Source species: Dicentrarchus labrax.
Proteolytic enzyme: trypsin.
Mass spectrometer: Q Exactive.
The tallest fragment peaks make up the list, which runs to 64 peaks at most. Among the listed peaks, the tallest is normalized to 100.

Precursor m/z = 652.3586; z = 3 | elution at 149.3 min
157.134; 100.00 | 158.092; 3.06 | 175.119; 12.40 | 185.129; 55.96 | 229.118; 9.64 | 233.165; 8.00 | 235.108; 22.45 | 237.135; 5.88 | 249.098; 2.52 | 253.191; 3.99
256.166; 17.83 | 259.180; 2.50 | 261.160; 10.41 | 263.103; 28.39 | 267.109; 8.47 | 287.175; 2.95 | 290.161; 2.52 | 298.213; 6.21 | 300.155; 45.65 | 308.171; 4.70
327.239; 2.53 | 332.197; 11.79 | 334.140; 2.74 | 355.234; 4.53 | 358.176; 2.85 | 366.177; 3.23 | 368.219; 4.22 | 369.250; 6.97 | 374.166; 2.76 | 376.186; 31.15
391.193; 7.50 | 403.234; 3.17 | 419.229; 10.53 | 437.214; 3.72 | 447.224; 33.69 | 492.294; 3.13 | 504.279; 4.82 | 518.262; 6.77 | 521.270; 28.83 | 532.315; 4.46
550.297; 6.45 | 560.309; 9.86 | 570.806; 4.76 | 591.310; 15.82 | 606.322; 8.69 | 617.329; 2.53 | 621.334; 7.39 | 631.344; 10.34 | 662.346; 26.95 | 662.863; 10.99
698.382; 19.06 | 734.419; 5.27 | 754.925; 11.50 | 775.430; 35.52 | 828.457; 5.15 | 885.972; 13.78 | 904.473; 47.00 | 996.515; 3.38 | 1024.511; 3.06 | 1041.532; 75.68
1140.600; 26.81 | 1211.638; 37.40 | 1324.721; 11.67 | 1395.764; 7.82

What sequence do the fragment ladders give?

The precursor sits at m/z 652.3586 with charge 3+, so the neutral mass is 1954.054 Da.

Stepping through the y ions from the C-terminus, beginning from water plus a proton (19.018):
y1 175.119: +156.101 = R
y3 391.193: +216.074 = perhaps D + T, or E + S (order unknown)
y4 504.279: +113.086 = L/I
y5 591.310: +87.031 = S
y6 662.346: +71.036 = A
y7 775.430: +113.084 = L/I
y8 904.473: +129.043 = E
y9 1041.532: +137.059 = H
y10 1140.600: +99.068 = V
y11 1211.638: +71.038 = A
y12 1324.721: +113.083 = L/I
y13 1395.764: +71.043 = A
From the last y ion to the whole peptide (MH+): 559.30 = an unread stretch

Beginning at a proton (1.007), read the b ions from the N-terminus:
b2 185.129: +184.122 = perhaps A + L/I (order unknown)
b3 300.155: +115.026 = D
b4 447.224: +147.069 = F
b5 560.309: +113.085 = L/I
b6 631.344: +71.035 = A

Partial sequence: [gap 184.122]DFLALAVHELASL[gap 216.074]R. Any L could be I.

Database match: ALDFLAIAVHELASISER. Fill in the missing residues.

AL weighs 184.121, for the gap of 184.122.
SE weighs 216.075, for the gap of 216.074.
Its calculated mass is 1954.052 Da, and the precursor gives 1954.054.

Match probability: 99%
Ion assignments:
m/z 157.134: a2
m/z 1041.532: y9
m/z 185.129: b2
m/z 904.473: y8
m/z 300.155: b3
m/z 1211.638: y11
m/z 775.430: y7
m/z 447.224: b4
m/z 376.186: int(LDF)
m/z 521.270: y9 2+
m/z 263.103: int(DF)
m/z 662.346: y6
m/z 1140.600: y10
m/z 235.108: int(DF-CO)
m/z 698.382: y13 2+
m/z 256.166: int(AIA)
m/z 591.310: y5
m/z 885.972: y16 2+
m/z 175.119: y1
m/z 332.197: int(FLA)
m/z 1324.721: y12
m/z 754.925: y14 2+
m/z 662.863: y12 2+
m/z 419.229: a4
m/z 261.160: int(FL)
m/z 631.344: b6
m/z 560.309: b5
m/z 229.118: int(LD)
m/z 606.322: y11 2+
m/z 267.109: int(HE)
m/z 233.165: int(FL-CO)
m/z 1395.764: y13
m/z 391.193: y3
m/z 369.250: int(LAIA)
m/z 298.213: int(LAI)
m/z 237.135: int(VH)
m/z 828.457: y15 2+
m/z 504.279: y4
m/z 570.806: y10 2+
m/z 308.171: int(AVH)
m/z 355.234: int(AIAV)
m/z 532.315: a5
m/z 437.214: int(AVHE)
m/z 366.177: int(VHE)
m/z 1024.511: y9-NH3
m/z 158.092: y1-NH3
m/z 374.166: y3-NH3
m/z 249.098: int(HE-H2O)